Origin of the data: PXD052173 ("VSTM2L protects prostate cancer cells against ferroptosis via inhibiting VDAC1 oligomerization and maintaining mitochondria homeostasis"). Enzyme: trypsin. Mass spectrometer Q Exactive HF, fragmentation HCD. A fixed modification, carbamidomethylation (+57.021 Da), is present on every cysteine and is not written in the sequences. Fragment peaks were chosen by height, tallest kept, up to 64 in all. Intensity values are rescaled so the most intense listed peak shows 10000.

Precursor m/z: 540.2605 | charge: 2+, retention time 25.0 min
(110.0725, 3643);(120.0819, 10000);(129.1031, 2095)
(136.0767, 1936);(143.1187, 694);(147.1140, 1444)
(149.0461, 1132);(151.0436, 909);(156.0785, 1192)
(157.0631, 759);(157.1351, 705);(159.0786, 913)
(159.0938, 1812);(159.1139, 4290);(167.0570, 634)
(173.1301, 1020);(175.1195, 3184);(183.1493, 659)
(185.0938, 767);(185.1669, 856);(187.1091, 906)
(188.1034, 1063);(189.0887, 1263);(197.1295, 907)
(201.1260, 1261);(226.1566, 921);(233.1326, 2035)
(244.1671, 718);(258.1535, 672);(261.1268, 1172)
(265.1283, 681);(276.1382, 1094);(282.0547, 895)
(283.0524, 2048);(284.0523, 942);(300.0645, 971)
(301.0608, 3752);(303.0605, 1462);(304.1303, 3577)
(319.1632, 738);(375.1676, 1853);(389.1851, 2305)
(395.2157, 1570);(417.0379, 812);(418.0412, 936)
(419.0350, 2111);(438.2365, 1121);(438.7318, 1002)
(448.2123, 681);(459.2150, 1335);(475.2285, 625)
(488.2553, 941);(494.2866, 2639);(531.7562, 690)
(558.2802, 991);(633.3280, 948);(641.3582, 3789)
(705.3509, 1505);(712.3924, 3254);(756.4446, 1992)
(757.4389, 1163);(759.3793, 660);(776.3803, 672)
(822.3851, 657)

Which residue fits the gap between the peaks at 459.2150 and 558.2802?
Gap 99.0652: valine (V), residue mass 99.0684.

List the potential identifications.
(fo)-QFAFVHM(ox)R
How sure: highly likely
Lower-ranked matches: nothing close

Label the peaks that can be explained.
| m/z | ion |
|---|---|
| 110.07 | immonium H |
| 120.08 | immonium F |
| 157.06 | b1 |
| 175.12 | y1 |
| 276.14 | a2 |
| 304.13 | b2 |
| 375.17 | b3 |
| 395.22 | y3-CH4SO |
| 459.22 | y3 |
| 494.29 | y4-CH4SO |
| 558.28 | y4 |
| 641.36 | y5-CH4SO |
| 705.35 | y5 |
| 712.39 | y6-CH4SO |

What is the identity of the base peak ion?
The signal at m/z 120.0819 is annotated immonium F: the immonium ion of phenylalanine.

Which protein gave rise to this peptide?
RNA-binding protein 14 (RBM14, Q96PK6), residues 36 to 43.

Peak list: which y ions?
y1, y3, y4 and y5.